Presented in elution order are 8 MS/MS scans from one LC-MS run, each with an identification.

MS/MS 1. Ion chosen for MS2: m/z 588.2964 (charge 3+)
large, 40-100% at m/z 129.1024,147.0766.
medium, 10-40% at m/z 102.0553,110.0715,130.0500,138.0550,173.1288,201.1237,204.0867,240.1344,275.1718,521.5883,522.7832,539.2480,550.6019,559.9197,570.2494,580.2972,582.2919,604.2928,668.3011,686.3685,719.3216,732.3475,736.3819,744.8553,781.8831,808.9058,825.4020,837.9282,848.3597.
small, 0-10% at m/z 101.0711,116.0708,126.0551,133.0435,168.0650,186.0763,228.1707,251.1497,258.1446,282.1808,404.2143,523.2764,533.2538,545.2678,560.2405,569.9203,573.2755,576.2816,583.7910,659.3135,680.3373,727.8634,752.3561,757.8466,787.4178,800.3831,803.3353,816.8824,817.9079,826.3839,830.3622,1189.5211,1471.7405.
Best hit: LSVKEETKEDAEEKQ [very high, 99%]
Modified residues: none
Elemental formula: C73H123N19O31
Protein match: Ran-specific GTPase-activating protein (RANBP1, P43487)
Taxon: Homo sapiens
Order not fixed by the main ion series: none
Matched peaks: y(1) = 147.0766, parent-H2O^3+ = 582.2919, b(14)^2+ = 808.9058, y(12)^2+ = 732.3475, y(1)-NH3 = 130.0500, y(14)^3+ = 550.6019, y(14)^2+ = 825.4020, y(13)^2+ = 781.8831, b(13)^2+ = 744.8553, y(7) = 848.3597, b(2) = 201.1237, b(10)^2+ = 580.2972, y(11)^2+ = 668.3011, y(6) = 719.3216, a(2) = 173.1288, b(6) = 686.3685, y(5) = 604.2928, y(2) = 275.1718, b(9)^2+ = 522.7832, y(13)^3+ = 521.5883, immonium E = 102.0553, y(3) = 404.2143, b(7) = 787.4178, immonium Q = 101.0711, b(12)^2+ = 680.3373, y(4) = 533.2538, y(10)-NH3 = 1189.5211, y(2)-NH3 = 258.1446, int(VK) = 228.1707, y(14)-NH3^2+ = 816.8824, b(3)-H2O = 282.1808

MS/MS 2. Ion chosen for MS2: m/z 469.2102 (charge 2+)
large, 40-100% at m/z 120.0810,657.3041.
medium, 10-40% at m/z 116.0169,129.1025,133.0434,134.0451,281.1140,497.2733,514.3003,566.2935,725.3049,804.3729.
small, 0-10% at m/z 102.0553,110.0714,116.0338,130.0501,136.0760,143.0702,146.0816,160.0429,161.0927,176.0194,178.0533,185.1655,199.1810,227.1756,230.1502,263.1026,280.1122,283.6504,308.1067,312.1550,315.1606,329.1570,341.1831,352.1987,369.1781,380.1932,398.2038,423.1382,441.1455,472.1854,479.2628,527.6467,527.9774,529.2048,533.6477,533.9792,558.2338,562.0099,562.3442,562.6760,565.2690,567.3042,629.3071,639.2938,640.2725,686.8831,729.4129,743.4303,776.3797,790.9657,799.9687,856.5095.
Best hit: KGPDVC[+57.0215]FD [very high, 98%]
Modified residues: carbamidomethylation on C6
Elemental formula: C40H60N10O14S
Protein match: Voltage-dependent calcium channel subunit alpha-2/delta-1 (CACNA2D1, P54289)
Taxon: Homo sapiens
Order not fixed by the main ion series: K1-D4
Matched peaks: immonium F = 120.0810, b(6) = 657.3041, y(1) = 134.0451, b(5) = 497.2733, y(2) = 281.1140, immonium C(cam) = 133.0434, b(7) = 804.3729, b(4) = 398.2038, int(C[+57.0215]F-CO) = 280.1122, a(7) = 776.3797, b(4)-H2O = 380.1932, y(3) = 441.1455, b(6)^2+ = 329.1570, a(6) = 629.3071, y(1)-H2O = 116.0338, int(GPDV) = 369.1781, int(C[+57.0215]F) = 308.1067, b(6)-H2O = 639.2938, b(6)-NH3 = 640.2725, y(3)-H2O = 423.1382, b(5)-H2O = 479.2628, int(PDVC[+57.0215]) = 472.1854, int(PDV) = 312.1550, y(2)-H2O = 263.1026

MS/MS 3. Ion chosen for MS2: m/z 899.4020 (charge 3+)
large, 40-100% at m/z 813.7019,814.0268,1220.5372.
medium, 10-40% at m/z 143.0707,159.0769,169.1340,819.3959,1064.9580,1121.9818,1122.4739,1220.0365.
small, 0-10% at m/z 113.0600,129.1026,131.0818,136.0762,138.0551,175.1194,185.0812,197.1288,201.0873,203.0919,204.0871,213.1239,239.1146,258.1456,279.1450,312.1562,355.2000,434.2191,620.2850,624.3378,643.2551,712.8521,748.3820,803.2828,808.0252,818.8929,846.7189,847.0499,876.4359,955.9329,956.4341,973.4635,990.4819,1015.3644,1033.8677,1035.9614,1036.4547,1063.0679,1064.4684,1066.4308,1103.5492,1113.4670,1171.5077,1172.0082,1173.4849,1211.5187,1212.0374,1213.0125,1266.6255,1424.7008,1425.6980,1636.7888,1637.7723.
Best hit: SAVPVDGC[+57.0215]NC[+57.0215]PDGTYLNQKGEC[+57.0215]VR [very high, 99%]
Modified residues: carbamidomethylation on C8, carbamidomethylation on C10 and carbamidomethylation on C22
Elemental formula: C109H174N34O40S3
Protein match: Mucin-6 (MUC6, Q6W4X9)
Taxon: Homo sapiens
Order not fixed by the main ion series: S1-A2, N9-C10, P11-D12, G13-T14, G20-E21, C22-V23
Matched peaks: y(21)^2+ iso1 = 1220.5372, y(21)^2+ = 1220.0365, y(19)^2+ iso1 = 1122.4739, b(2) = 159.0769, y(19)^2+ = 1121.9818, y(14)^2+ iso1 = 819.3959, y(22)^3+ iso1 = 847.0499, b(3) = 258.1456, y(14)^2+ = 818.8929, y(18)^2+ = 1064.4684, int(PVD) = 312.1562, y(5) = 620.2850, a(2) = 131.0818, y(20)^2+ iso1 = 1172.0082, y(8) = 990.4819, y(16)^2+ iso1 = 956.4341, y(22)^3+ = 846.7189, immonium Y = 136.0762, y(21)-NH3^2+ = 1211.5187, y(12)^2+ = 712.8521, y(17)^2+ iso1 = 1036.4547, y(6) = 748.3820, y(16)^2+ = 955.9329, y(12) iso1 = 1425.6980, y(20)^2+ = 1171.5077, y(12) = 1424.7008, y(14) = 1636.7888, y(1) = 175.1194, y(9) = 1103.5492, b(4) = 355.2000, y(7) = 876.4359, y(10) = 1266.6255, y(19)-NH3^2+ = 1113.4670, y(3) = 434.2191, int(PVDGC[+57.0215]N) = 643.2551, y(8)-NH3 = 973.4635, y(17)^2+ = 1035.9614

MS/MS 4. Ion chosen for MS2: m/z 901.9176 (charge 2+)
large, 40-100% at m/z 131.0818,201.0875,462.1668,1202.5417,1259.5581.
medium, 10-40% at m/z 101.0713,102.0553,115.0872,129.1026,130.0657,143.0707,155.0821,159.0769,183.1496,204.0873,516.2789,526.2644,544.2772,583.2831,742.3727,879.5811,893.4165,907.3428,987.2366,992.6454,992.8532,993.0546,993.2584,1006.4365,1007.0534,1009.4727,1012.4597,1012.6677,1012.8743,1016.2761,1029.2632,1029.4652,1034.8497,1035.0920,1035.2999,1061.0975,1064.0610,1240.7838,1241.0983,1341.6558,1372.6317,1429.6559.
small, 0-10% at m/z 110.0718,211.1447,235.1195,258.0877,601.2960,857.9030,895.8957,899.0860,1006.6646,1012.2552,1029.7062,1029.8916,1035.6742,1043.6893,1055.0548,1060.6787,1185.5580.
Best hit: GASSAGLGPVVRC[+57.0215]EPC[+57.0215]DA [high, 90%]
Modified residues: carbamidomethylation on C13 and carbamidomethylation on C16
Elemental formula: C72H119N23O27S2
Protein match: Insulin-like growth factor-binding protein 3 (IGFBP3, P17936)
Taxon: Homo sapiens
Order not fixed by the main ion series: G1-A5, P9-V11, R12-E14, P15-A18
Matched peaks: y(11) = 1259.5581, y(4) = 462.1668, y(10) = 1202.5417, b(14) = 1341.6558, immonium E = 102.0553, y(13) = 1429.6559, y(7) = 907.3428, b(7)-H2O = 526.2644, b(7) = 544.2772, y(12) = 1372.6317, a(2) = 101.0713, b(8)-H2O = 583.2831, a(7) = 516.2789, b(8) = 601.2960

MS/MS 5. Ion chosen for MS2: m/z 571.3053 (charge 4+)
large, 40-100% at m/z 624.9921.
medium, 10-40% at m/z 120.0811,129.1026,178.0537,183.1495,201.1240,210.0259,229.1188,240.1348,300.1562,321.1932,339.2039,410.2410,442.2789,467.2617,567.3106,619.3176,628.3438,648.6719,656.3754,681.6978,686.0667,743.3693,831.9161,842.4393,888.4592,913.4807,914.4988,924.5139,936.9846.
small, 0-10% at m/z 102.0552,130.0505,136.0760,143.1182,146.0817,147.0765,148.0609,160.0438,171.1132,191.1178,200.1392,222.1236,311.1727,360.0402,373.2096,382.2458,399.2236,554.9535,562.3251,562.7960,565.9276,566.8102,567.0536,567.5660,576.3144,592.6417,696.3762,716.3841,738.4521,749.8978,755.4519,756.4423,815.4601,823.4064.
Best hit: [-17.0265]-QKVAPLGEEFREGARQKVQE [high, 90%]
Modified residues: cyclisation to pyroglutamate on the N-terminus
Elemental formula: C99H160N30O32
Protein match: Apolipoprotein A-I (APOA1, P15497)
Taxon: Bos taurus
Order not fixed by the main ion series: Q1-K2, G7-Q19
Matched peaks: y(16)^3+ = 624.9921, y(17)^3+ = 648.6719, b(2) = 240.1348, y(14)^2+ = 831.9161, b(4) = 410.2410, int(LGE) = 300.1562, b(3) = 339.2039, y(15)^2+ = 888.4592, y(18)^3+ = 681.6978, y(16)^2+ = 936.9846, immonium F = 120.0811, b(3)-H2O = 321.1932, int(VA-CO) = 143.1182, immonium E = 102.0552, int(VA) = 171.1132, y(1) = 148.0609, parent-NH3^4+ = 567.0536, a(4) = 382.2458, b(2)-H2O = 222.1236, y(1)-H2O = 130.0505, y(14)-NH3^2+ = 823.4064, y(15)^3+ = 592.6417

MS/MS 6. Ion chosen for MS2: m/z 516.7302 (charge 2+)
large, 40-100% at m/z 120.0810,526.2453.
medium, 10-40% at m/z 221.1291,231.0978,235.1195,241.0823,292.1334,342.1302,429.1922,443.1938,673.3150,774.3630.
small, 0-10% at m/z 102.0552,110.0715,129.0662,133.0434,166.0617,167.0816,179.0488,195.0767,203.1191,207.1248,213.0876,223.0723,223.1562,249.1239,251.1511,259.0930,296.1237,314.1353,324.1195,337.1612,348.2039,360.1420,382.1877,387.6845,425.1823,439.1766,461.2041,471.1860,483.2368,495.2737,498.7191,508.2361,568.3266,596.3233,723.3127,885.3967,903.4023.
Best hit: EETFPHIC[+57.0215] [very high, 99%]
Modified residues: carbamidomethylation on C8
Elemental formula: C45H65N11O15S
Protein match: Mucin-6 (MUC6, Q6W4X9)
Taxon: Homo sapiens
Order not fixed by the main ion series: none
Matched peaks: y(4) = 526.2453, immonium F = 120.0810, int(PH) = 235.1195, y(6) = 774.3630, b(3)-H2O = 342.1302, a(2) = 231.0978, y(3) = 429.1922, int(TF-CO) = 221.1291, b(2)-H2O = 241.0823, y(5) = 673.3150, y(2) = 292.1334, int(PHI) = 348.2039, b(2) = 259.0930, y(1) = 179.0488, a(1) = 102.0552, int(HI) = 251.1511, int(TF) = 249.1239, y(5)^2+ = 337.1612, int(TFPH) = 483.2368, int(PH-CO) = 207.1248, y(7) = 903.4023, y(4)-H2O = 508.2361, int(HI-CO) = 223.1562, b(3) = 360.1420, immonium H = 110.0715, b(6)-H2O = 723.3127, int(FPH) = 382.1877, y(6)^2+ = 387.6845, y(7)-H2O = 885.3967, immonium C(cam) = 133.0434, int(FPHI) = 495.2737

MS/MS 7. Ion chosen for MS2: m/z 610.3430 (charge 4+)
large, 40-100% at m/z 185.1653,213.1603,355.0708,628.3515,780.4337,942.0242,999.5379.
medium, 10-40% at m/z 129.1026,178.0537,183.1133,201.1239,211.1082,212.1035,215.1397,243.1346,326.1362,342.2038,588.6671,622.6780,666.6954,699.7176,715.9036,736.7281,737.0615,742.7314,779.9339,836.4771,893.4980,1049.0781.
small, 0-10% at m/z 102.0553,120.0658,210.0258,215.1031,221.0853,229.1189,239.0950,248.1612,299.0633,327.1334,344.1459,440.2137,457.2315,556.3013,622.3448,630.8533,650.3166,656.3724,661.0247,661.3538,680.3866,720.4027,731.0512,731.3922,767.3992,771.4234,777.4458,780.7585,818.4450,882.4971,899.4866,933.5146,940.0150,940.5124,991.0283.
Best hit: VLEVDPNIQAVRTQEKEQIKT [high, 90%]
Modified residues: none
Elemental formula: C105H180N30O36
Protein match: Keratin, type II cytoskeletal 8 (KRT8, P05787)
Taxon: Homo sapiens
Order not fixed by the main ion series: R12-I19
Matched peaks: a(2) = 185.1653, y(16)^3+ = 628.3515, y(16)^2+ = 942.0242, b(2) = 213.1603, y(20)^3+ = 780.4337, y(17)^2+ = 999.5379, y(13)^2+ = 779.9339, int(EV-CO) = 201.1239, y(17)^3+ = 666.6954, int(LE) = 243.1346, y(12)^2+ = 715.9036, b(3) = 342.2038, y(19)^3+ = 742.7314, y(14)^2+ = 836.4771, int(PN) = 212.1035, int(LE-CO) = 215.1397, y(18)^3+ = 699.7176, int(EVD-H2O) = 326.1362, int(EV-H2O) = 211.1082, y(15)^2+ = 893.4980, y(18)^2+ = 1049.0781, int(EV) = 229.1189, y(2) = 248.1612, y(1)-H2O = 102.0553, int(DPN) = 327.1334, y(13)-NH3^2+ = 771.4234, y(17)-NH3^2+ = 991.0283, y(16)-NH3^2+ = 933.5146, y(11)^2+ = 680.3866, int(EVD) = 344.1459, int(VD) = 215.1031, y(10)^2+ = 630.8533, b(5) = 556.3013, int(LEVD) = 457.2315, b(7) = 767.3992, y(1) = 120.0658, int(DPNI) = 440.2137

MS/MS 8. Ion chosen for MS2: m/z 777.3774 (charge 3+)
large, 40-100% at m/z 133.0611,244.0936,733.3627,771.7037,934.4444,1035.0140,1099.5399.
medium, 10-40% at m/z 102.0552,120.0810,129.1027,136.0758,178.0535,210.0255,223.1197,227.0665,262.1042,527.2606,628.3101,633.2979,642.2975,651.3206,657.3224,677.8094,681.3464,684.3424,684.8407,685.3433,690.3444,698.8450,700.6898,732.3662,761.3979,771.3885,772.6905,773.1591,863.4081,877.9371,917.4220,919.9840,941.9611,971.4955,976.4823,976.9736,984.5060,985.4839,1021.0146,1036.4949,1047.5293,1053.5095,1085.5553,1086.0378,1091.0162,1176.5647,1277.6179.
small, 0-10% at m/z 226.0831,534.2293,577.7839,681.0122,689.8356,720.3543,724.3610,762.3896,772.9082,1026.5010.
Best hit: DDFRVKYETELAMRQSVEN [very high, 99%]
Modified residues: none
Elemental formula: C99H156N28O35S
Protein match: Keratin, type I cytoskeletal 18 (KRT18, P05783)
Taxon: Homo sapiens
Order not fixed by the main ion series: F3-R4, Y7-E8
Matched peaks: y(1) = 133.0611, b(18)^2+ = 1099.5399, b(17)^2+ = 1035.0140, parent-NH3^3+ = 771.7037, y(2)-H2O = 244.0936, y(8) = 934.4444, y(7) = 863.4081, b(16)^2+ = 985.4839, y(2) = 262.1042, y(9) = 1047.5293, b(5) = 633.2979, b(10)^2+ = 642.2975, b(11)^2+ = 698.8450, immonium Y = 136.0758, immonium E = 102.0552, b(8) = 1053.5095, y(6) = 732.3662, b(16)-NH3^2+ = 976.9736, b(14)^2+ = 877.9371, b(6) = 761.3979, y(8)-NH3 = 917.4220, b(15)^2+ = 941.9611, y(17)^3+ = 700.6898, b(8)^2+ = 527.2606, b(16)-H2O^2+ = 976.4823, y(11) = 1277.6179, y(10) = 1176.5647, immonium F = 120.0810, b(18)-NH3^2+ = 1091.0162, b(11)-H2O^2+ = 689.8356, b(17)-NH3^2+ = 1026.5010, b(9)^2+ = 577.7839, b(4) = 534.2293

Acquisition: Source organism: Homo sapiens. Sample details: genotype: wild type. Digestion protocol: none (no protease). Measurements were performed with Orbitrap Exploris 480 as the instrument.